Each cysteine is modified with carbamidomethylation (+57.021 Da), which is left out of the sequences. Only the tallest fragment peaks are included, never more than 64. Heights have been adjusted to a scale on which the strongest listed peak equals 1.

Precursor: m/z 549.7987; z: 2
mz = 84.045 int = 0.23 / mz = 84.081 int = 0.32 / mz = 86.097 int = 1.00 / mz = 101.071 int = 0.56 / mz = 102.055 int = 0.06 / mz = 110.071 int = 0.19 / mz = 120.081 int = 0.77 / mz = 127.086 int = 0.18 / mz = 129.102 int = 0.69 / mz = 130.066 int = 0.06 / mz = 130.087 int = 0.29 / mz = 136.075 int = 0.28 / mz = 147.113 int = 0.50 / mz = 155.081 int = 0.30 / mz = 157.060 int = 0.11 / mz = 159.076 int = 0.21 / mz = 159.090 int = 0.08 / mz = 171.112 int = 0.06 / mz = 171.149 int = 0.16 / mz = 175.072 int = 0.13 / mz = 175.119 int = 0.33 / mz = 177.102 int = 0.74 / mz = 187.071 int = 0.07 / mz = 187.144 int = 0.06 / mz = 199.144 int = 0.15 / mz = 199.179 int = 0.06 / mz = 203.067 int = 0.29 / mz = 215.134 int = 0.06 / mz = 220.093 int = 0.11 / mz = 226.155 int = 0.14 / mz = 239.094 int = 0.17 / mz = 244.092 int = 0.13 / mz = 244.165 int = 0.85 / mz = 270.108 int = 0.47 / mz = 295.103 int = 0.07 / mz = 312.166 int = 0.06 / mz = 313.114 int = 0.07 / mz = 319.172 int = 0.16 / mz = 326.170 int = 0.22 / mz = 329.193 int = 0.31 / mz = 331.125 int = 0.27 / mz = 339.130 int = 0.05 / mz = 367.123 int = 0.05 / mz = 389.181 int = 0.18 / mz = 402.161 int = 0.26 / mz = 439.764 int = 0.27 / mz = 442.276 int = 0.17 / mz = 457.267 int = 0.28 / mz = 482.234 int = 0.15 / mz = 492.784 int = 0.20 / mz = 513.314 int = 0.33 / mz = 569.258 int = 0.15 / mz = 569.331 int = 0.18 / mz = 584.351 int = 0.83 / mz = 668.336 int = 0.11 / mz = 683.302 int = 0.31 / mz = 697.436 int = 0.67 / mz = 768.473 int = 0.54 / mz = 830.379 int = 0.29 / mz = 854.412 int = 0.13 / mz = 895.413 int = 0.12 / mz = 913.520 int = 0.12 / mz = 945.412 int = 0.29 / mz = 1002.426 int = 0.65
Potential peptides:
- SDQALAALGPR (prob. 99%)
Modifications: none | Formula: C46H79N15O16 | Calculated monoisotopic mass: 1097.5829 Da | Precursor error: -0.1 ppm | Intensity explained: 36% | Protein: Luciferase-like domain-containing protein (FRAAL6623, Q0RBE0) | Protein's organism: Frankia alni | Precursor neutral mass: 1097.583 Da | Stretches of unproven order: S1-D2, G9-P10
Fragment ions: 175.119 (y1); 329.193 (y3); 442.276 (y4); 513.314 (y5); 584.351 (y6); 697.436 (y7); 768.473 (y8); 203.067 (b2); 331.125 (b3); 402.161 (b4); 312.166 (y3-NH3); 313.114 (b3-H2O); 569.258 (b6-NH3); 175.072 (a2); 84.045 (imm(Q-NH3)); 86.097 (imm(L/I)); 101.071 (imm(Q))

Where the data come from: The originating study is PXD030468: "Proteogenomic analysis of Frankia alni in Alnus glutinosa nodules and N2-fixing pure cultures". In terms of species, the sample is from Frankia alni. Recorded for this sample: strain: ACN14a. The protein sample was treated with trypsin for digestion. Instrument of acquisition: Q Exactive HF.